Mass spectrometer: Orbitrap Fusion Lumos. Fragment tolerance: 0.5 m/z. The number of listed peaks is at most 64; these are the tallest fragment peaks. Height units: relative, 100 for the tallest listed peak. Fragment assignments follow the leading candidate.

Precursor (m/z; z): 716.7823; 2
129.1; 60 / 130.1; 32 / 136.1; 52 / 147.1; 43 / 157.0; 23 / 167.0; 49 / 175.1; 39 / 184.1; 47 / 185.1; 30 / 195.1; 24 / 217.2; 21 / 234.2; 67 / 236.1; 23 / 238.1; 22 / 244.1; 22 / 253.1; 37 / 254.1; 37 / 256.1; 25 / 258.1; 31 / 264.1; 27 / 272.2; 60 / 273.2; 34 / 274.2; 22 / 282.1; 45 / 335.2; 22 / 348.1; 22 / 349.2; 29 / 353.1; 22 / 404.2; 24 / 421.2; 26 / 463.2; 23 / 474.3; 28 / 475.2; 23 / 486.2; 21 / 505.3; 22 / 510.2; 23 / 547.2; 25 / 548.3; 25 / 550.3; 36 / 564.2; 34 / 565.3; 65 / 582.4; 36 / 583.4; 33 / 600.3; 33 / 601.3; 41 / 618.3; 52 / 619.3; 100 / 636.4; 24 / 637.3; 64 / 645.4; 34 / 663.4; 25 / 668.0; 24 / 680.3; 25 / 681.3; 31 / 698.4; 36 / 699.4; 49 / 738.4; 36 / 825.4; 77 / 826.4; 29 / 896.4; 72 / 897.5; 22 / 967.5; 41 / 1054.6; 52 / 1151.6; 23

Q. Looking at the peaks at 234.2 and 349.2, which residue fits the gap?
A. The interval measures 115.0 and matches aspartate (D), residue mass 115.0.

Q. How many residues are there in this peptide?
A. It contains 14 residues.

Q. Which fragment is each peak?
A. 129.1 y1-H2O | 147.1 y1 | 184.1 b2-H3PO4 | 217.2 y2-NH3 | 234.2 y2 | 264.1 b2-H2O | 282.1 b2 | 349.2 y3 | 404.2 y8-H2O^2 | 463.2 y4 | 510.2 b6-H3PO4 | 550.3 y5 | 637.3 y6 | 668.0 parent-H3PO4^2 | 698.4 b8-H3PO4 | 738.4 y7 | 825.4 y8 | 826.4 y8 iso1 | 896.4 y9 | 897.5 y9 iso1 | 967.5 y10 | 1054.6 y11 | 1151.6 y12

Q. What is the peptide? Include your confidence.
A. NS[Phospho]PSAASTSSNDSK (0.99)

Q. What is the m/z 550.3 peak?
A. The identity of the m/z 550.3 peak is y5: the last 5 residues (SNDSK), charge 1+.

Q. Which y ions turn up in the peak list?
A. y1, y2, y3, y4, y5, y6, y7, y8, y9, y10, y11 and y12.